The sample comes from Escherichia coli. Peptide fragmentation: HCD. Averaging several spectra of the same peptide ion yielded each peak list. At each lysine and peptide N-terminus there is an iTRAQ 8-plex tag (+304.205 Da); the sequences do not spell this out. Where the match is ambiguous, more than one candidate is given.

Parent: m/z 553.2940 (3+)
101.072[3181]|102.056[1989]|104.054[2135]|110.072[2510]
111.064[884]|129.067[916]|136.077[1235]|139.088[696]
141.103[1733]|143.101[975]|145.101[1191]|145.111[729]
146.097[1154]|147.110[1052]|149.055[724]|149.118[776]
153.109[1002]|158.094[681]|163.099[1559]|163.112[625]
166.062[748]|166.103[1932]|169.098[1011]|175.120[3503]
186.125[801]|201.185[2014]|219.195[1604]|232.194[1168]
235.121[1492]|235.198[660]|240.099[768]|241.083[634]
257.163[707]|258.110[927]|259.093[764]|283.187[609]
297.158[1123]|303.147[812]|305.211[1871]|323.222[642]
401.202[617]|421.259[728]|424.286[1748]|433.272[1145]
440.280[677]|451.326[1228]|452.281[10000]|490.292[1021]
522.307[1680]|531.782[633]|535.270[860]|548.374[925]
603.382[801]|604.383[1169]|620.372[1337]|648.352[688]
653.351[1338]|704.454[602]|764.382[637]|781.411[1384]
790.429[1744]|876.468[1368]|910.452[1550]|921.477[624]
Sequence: FPAQEQMTFVR
Match probability: 99%
Chemical formula: C68[13C]7H116N19[15N]O20S
Share of listed intensity explained: 42%
Bond coverage: 8 of 10
From protein: DNA ligase (ligA, P15042)
Organism: Escherichia coli
Order not shown by the fragments: P2-A3, F9-V10
Ion assignments: 175.120 (y1), 421.259 (y3), 522.307 (y4), 653.351 (y5), 781.411 (y6), 910.452 (y7), 452.281 (b1), 620.372 (b3), 158.094 (y1-NH3), 257.163 (y2-NH3), 764.382 (y6-NH3), 424.286 (a1), 297.158 (int. PAQ), 101.072 (Q immonium), 102.056 (E immonium), 104.054 (M immonium), 305.211 (whole tag)